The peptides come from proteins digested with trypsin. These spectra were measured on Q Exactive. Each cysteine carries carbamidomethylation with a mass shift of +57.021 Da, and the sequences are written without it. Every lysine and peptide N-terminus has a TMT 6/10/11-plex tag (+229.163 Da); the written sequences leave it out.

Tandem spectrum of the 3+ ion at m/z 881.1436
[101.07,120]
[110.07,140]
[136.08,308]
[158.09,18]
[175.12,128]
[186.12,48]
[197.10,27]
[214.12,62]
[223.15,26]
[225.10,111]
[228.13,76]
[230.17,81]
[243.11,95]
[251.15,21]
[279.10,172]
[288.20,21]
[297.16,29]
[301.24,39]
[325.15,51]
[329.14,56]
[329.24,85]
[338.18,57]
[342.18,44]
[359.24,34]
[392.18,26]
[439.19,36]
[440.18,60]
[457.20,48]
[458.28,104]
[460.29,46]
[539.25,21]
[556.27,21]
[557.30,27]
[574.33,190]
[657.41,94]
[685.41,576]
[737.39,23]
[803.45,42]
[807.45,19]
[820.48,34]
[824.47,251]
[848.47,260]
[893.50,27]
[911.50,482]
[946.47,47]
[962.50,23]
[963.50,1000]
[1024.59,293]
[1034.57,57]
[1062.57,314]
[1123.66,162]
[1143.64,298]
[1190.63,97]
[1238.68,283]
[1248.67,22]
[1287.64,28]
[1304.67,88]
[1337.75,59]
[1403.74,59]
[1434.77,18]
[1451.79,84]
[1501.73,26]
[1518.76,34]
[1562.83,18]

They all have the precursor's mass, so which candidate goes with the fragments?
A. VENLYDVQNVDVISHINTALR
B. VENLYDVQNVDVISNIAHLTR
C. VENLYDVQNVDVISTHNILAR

Pick A, VENLYDVQNVDVISHINTALR.

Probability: 0.99
Matched peaks: imm(Q) 101.07 | imm(H) 110.07 | imm(Y) 136.08 | y1-NH3 158.09 | y1 175.12 | internal NV-CO 186.12 | internal SH-CO 197.10 | internal NV 214.12 | internal HI-CO 223.15 | internal SH 225.10 | internal NL 228.13 | intact tag 230.17 | internal QN 243.11 | internal HI 251.15 | internal YD 279.10 | y2 288.20 | a1 301.24 | internal NVD 329.14 | b1 329.24 | internal ISH 338.18 | internal VQN 342.18 | y3 359.24 | internal LYD 392.18 | internal DVQN 457.20 | b2 458.28 | y4 460.29 | y5-NH3 557.30 | y5 574.33 | a4 657.41 | b4 685.41 | y7-NH3 807.45 | a5 820.48 | y7 824.47 | b5 848.47 | y8-H2O 893.50 | y8 911.50 | b6-NH3 946.47 | b6 963.50 | y9 1024.59 | a7 1034.57 | b7 1062.57 | y10 1123.66 | b8 1190.63 | y11 1238.68 | b9-NH3 1287.64 | b9 1304.67 | y12 1337.75 | b10 1403.74 | y13-NH3 1434.77 | y13 1451.79 | b11-NH3 1501.73 | b11 1518.76 | y14-NH3 1562.83